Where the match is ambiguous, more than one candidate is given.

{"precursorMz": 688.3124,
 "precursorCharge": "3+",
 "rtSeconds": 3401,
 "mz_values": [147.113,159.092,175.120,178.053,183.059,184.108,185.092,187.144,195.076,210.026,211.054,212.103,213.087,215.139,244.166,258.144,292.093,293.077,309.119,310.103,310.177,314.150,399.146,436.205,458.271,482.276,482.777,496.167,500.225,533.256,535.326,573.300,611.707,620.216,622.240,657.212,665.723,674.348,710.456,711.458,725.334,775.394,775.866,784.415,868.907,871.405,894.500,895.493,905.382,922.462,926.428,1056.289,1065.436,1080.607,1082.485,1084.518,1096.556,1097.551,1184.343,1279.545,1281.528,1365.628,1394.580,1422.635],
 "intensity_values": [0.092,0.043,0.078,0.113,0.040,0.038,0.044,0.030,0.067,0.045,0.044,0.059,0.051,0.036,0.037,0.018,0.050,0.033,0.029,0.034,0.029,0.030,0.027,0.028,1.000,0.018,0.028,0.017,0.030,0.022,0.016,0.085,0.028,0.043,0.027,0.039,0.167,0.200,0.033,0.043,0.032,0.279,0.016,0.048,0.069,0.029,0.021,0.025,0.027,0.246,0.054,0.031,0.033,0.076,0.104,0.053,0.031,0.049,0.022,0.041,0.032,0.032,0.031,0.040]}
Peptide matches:
1) NPDADKGPWC(cam)FTTDPSVR (prob. 0.99)
Modifications: carbamidomethylation on C10 | Chemical formula: C89H131N25O30S | Matched intensity: 60% | Bond coverage: 12 of 17 | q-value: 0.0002 | Organism: Homo sapiens
Fragment assignments:
* 458.271 = y4
* 775.394 = y7
* 922.462 = y8
* 674.348 = y6
* 1082.485 = y9
* 573.300 = y5
* 175.120 = y1
* 868.907 = y15^2+
* 195.076 = b2-NH3
* 212.103 = b2
* 926.428 = y16^2+
* 213.087 = int(PD)
* 185.092 = int(PS)
* 159.092 = imm. W
* 1422.635 = y12
* 184.108 = a2
* 310.103 = b3-NH3
* 1365.628 = y11
* 309.119 = b3-H2O
* 496.167 = b5-NH3
* 775.866 = y13^2+

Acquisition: The biological material was derived from Homo sapiens. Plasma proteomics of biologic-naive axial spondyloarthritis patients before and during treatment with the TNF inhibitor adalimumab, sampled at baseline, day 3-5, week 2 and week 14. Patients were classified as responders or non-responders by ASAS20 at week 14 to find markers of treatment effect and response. Sample details: material: depleted plasma; treatment: adalimumab; clinical group: axial spondyloarthritis, non-responder. Proteins were subjected to digestion with trypsin. Run on Q Exactive HF.